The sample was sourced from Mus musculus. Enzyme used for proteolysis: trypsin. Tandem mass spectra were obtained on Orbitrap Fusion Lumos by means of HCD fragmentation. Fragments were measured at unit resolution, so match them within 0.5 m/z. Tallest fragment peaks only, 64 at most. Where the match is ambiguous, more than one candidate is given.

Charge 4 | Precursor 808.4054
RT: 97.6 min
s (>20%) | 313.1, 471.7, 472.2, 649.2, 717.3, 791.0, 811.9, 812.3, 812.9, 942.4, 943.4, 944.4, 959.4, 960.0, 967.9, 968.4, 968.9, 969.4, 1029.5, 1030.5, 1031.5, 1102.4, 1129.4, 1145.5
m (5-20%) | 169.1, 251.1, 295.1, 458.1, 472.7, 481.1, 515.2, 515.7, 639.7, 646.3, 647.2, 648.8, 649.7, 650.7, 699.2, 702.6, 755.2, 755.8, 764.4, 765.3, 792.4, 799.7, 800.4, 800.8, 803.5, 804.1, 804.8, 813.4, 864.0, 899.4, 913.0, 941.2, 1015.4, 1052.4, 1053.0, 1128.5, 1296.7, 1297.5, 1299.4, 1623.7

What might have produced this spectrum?
LHDDEAMETEKPLLPSQPAVSPQASTPVSR
Match confidence: confident

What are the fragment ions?
251.1 (b2), 458.1 (y4), 472.2 (y9^2), 481.1 (b4), 515.2 (y10^2), 646.3 (y6), 648.8 (y13^2), 699.2 (b12^2 or y7-H2O), 717.3 (y7), 755.2 (b13^2), 804.1 (precursor-H2O^4), 804.8 (y16^2), 811.9 (b14^2), 812.3 (b7), 941.2 (b8), 942.4 (y9), 943.4 (y9+i), 959.4 (b17-NH3^2 or b17-H2O^2), 968.4 (b17^2), 1029.5 (y10), 1030.5 (y20^2), 1052.4 (b19^2), 1128.5 (y11), 1145.5 (y22^2 or b21^2), 1296.7 (y13), 1299.4 (b11)

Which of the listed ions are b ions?
b2, b4, b7, b8, b11, b13, b14, b17 and b19.

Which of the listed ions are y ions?
y4, y6, y7, y9, y10, y11, y13, y16 and y20.